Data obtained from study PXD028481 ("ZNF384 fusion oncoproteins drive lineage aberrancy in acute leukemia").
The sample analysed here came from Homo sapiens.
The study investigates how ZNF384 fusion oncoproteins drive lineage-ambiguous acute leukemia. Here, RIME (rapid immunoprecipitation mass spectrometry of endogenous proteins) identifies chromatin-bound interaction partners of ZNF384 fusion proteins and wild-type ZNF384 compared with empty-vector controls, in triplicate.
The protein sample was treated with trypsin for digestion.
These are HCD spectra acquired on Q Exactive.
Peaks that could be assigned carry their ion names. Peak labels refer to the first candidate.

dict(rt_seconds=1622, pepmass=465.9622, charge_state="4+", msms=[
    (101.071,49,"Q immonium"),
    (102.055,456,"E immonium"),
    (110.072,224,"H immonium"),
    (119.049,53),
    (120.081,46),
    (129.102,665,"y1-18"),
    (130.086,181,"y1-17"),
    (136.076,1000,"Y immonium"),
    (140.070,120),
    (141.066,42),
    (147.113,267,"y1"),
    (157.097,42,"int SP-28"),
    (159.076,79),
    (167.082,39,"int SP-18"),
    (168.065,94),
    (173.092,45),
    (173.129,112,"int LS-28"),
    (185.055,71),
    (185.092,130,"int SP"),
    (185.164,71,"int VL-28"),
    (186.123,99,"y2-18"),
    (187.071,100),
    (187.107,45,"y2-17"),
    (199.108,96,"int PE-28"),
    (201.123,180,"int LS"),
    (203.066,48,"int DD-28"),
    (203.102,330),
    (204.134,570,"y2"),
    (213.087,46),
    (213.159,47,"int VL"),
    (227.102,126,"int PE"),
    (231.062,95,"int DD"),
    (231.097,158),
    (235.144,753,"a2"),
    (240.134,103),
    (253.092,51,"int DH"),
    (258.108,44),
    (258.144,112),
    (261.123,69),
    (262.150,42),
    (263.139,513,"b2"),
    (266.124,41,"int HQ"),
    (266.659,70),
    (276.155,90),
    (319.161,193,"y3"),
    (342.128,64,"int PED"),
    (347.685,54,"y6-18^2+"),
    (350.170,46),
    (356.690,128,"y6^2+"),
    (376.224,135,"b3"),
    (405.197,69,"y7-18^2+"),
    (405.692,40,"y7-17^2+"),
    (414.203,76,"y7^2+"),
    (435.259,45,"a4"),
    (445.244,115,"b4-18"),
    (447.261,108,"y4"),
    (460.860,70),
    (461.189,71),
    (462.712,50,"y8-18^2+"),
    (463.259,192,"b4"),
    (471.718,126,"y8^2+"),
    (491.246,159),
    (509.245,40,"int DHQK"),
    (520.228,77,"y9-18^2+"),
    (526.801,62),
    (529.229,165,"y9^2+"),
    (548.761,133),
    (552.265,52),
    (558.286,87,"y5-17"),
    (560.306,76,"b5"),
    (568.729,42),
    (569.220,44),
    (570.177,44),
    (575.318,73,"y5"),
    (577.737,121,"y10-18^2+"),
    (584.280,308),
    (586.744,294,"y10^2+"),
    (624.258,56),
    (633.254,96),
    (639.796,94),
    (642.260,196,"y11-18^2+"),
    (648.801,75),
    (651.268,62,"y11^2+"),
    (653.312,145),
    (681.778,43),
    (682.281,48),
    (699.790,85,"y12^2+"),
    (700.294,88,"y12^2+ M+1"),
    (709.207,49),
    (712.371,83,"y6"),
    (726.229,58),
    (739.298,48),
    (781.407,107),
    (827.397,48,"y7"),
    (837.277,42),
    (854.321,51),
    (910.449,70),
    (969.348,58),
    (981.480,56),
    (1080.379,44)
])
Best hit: YVLSPEDDDDHQKDGK
Assignment confidence: 99%
Calculated monoisotopic mass: 1859.8174 Da | Cleavages seen: 14 of 15 | Protein match: Zinc finger protein 384 (ZNF384, Q8TF68) | Residues: 211-226